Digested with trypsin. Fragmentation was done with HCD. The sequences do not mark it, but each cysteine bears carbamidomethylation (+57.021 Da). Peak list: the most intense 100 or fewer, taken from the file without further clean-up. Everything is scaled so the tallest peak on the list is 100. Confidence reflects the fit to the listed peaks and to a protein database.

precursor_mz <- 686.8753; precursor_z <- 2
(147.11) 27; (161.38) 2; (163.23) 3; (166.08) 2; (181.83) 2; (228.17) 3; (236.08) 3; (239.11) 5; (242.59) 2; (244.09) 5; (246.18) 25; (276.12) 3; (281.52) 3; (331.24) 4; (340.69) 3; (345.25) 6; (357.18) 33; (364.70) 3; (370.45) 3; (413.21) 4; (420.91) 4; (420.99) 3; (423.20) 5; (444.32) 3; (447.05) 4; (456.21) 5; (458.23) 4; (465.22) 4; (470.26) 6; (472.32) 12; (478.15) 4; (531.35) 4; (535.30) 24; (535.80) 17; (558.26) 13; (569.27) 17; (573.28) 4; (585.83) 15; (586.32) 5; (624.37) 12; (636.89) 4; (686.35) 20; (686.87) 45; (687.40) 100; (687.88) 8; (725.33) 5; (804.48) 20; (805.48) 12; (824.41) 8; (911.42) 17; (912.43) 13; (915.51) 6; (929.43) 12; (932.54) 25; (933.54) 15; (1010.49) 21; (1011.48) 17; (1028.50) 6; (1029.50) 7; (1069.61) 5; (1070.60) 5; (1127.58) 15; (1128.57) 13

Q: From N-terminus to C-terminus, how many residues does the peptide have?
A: It contains 13 residues.

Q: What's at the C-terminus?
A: K (lysine).

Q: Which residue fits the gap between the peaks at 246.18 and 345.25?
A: Here the gap is 99.07, a match for valine (V) with its residue mass of 99.07.

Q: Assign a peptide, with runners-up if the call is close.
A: TTTHQSSVSVVVK, probability 0.99

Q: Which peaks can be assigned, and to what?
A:
ion	m/z
precursor^2	686.87
y1	147.11
y2	246.18
y9	932.54
y10^2	535.30
b10-H2O	1010.49
y8	804.48
b9-H2O	911.42
y10^2 M+1	535.80
b10-NH3	1011.48
b5	569.27
y9 M+1	933.54
y11^2	585.83
b11	1127.58
b9-H2O M+1	912.43
y8 M+1	805.48
b9	929.43
b10 M+1	1029.50
y3	345.25
b10	1028.50
y9-NH3	915.51
int. TH	239.11
y10	1069.61
b7-H2O	725.33
b4-H2O	423.20
b9-H2O^2	456.21
b9^2	465.22
y5	531.35
y4	444.32
y2-H2O	228.17